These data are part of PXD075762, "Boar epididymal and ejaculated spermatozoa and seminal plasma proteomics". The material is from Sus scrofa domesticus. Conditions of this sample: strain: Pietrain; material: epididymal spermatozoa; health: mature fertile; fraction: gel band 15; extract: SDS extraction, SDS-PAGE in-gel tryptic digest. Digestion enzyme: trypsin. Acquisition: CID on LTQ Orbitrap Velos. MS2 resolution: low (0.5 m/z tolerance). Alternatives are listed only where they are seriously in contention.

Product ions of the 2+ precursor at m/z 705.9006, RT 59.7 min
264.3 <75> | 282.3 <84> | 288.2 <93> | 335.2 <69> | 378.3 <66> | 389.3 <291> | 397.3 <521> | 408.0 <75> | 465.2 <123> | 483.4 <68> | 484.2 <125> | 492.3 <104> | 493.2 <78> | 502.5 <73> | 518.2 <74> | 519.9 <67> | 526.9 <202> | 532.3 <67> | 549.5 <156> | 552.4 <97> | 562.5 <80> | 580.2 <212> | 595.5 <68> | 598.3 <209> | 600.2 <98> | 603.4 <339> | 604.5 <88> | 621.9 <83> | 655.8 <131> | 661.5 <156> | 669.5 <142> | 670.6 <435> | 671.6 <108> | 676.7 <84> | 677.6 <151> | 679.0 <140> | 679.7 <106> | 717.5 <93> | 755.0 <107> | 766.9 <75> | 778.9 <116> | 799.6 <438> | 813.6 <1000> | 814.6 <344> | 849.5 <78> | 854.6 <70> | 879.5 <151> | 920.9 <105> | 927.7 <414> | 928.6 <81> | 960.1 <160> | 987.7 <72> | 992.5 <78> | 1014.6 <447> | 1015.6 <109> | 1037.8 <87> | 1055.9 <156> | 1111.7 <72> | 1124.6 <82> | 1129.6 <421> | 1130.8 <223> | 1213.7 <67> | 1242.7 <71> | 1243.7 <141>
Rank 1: APIN[Deamidated]SNPITLTIR (prob. 0.85); APINSN[Deamidated]PITLTIR (prob. 0.15)
Positional isomers that this scan does not fully resolve.
PTMs: deamidation on N4
Calculated monoisotopic mass: 1409.7878 Da
Error: -0.8 ppm
Backbone bonds with an ion: 10 of 12
Observed mass: 1409.787 Da
Fragment assignments for the first candidate:
b3-H2O: 264.3
b3: 282.3
y2: 288.2
y3: 389.3
b4: 397.3
b5: 484.2
y4: 502.5
b6: 598.3
y5: 603.4
y5 13C: 604.5
y11^2+: 621.9
y12^2+: 670.6
y7: 813.6
y7 13C: 814.6
y8: 927.7
y8 13C: 928.6
y9: 1014.6
y9 13C: 1015.6
y10-H2O: 1111.7
y10: 1129.6
y10 13C: 1130.8
y11: 1242.7